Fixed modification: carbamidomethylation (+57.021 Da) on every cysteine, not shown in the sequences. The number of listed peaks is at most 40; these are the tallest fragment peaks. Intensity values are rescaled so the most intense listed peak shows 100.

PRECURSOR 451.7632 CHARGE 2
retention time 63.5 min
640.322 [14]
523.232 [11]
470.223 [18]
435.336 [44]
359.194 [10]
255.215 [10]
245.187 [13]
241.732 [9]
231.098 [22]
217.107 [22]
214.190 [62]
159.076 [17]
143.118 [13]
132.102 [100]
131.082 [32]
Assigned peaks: y1 132.102, a2 131.082, internal-TE 231.098, b5-H2O 470.223, b2 159.076, b7-H2O 640.322, y2 245.187, b4 359.194
Best hit: SAVTELGLI (prob. 99%)
Error: -0.2 ppm
Explained intensity: 57%
Bonds covered: 4 of 8
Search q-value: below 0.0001
From protein: Malate dehydrogenase (mdh, P9WK13)
Measured neutral mass: 901.512 Da

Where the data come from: Sample source (organism): Mycobacterium tuberculosis. Sample details: material: cells; medium: Middlebrook 7H9 with OADC; extract: whole-cell lysate, in-gel trypsin digest. Proteolysis was carried out with trypsin. Measured on Q Exactive.